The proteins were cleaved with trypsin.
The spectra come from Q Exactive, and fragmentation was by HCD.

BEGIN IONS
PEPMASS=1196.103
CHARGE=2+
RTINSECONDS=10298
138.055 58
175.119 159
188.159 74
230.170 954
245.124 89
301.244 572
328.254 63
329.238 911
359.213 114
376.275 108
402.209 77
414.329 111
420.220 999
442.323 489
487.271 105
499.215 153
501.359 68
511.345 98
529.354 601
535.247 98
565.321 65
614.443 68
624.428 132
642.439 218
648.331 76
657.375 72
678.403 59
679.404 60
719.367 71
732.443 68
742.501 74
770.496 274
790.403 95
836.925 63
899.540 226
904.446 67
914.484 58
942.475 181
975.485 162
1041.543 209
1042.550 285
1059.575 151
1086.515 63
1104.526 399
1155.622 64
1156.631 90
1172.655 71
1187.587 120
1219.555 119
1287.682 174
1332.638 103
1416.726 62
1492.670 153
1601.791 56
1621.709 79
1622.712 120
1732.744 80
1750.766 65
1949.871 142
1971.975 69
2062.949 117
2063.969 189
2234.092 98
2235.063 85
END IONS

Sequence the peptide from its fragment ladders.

Precursor m/z 1196.103 at 2+ works out to 2390.191 Da neutral mass.

y series, C-terminal end first, starting from the mass of water plus a proton (19.018):
y1 175.119: +156.101 = R
y? 420.220: +245.101 = maybe M + N; order not shown
y? 535.247: +115.027 = D
y? 648.331: +113.084 = L/I
y? 719.367: +71.036 = A
y? 790.403: +71.036 = A
y? 904.446: +114.043 = N
y? 975.485: +71.039 = A
y? 1104.526: +129.041 = E
y? 1219.555: +115.029 = D
y? 1332.638: +113.083 = L/I
y? 1492.670: +160.032 = C(+57.02)
y? 1621.709: +129.039 = E
y? 1949.871: +328.162 = a gap, not read here
MH+ exceeds the last y ion by 441.33, corresponding to maybe L/I + V, after taking off the terminal +229.16; order not shown

For the b series, read from the N-terminus and start from a proton (1.007):
b1 329.238: +328.231 = V with the terminal +229.16
b2 442.323: +113.085 = L/I
b3 529.354: +87.031 = S
b4 642.439: +113.085 = L/I
b5 770.496: +128.057 = Q
b6 899.540: +129.044 = E
b7 1059.575: +160.035 = C(+57.02)
b8 1172.655: +113.080 = L/I
b9 1287.682: +115.027 = D
b10 1416.726: +129.044 = E
b12 1601.791: +185.065 = maybe A + N, or G + Q; order not shown
b? 1971.975: +370.184 = a gap, not read here

Reading, N- to C-terminus: [TMT6plex]-VLSLQEC[Carbamidomethyl]LDEANAALD<245.101>R (unresolved stretches are given as masses). Each L may be isoleucine.

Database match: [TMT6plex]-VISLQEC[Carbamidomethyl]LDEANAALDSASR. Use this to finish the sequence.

245.101 = SAS (calculated 245.101)
Whole peptide: calculated 2390.195 Da, measured 2390.191.

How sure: 99%
Fragment assignments: 175.119: y1+; 230.170: intact tag; 245.124: y2-NH3+; 301.244: a1+; 329.238: b1+; 402.209: y4-H2O+; 414.329: a2+; 420.220: y4+; 442.323: b2+; 501.359: a3+; 511.345: b3-H2O+; 529.354: b3+; 535.247: y5+; 614.443: a4+; 624.428: b4-H2O+; 642.439: b4+; 648.331: y6+; 719.367: y7+; 742.501: a5+; 770.496: b5+; 790.403: y8+; 899.540: b6+; 904.446: y9+; 975.485: y10+; 1042.550: b7-NH3+; 1059.575: b7+; 1086.515: y11-H2O+; 1104.526: y11+; 1155.622: b8-NH3+; 1156.631: b8-NH3+ 13C; 1172.655: b8+; 1187.587: prec-NH3++; 1219.555: y12+; 1287.682: b9+; 1332.638: y13+; 1416.726: b10+; 1492.670: y14+; 1601.791: b12+; 1621.709: y15+; 1622.712: y15+ 13C; 1732.744: y16-NH3+; 1949.871: y18+; 1971.975: b16+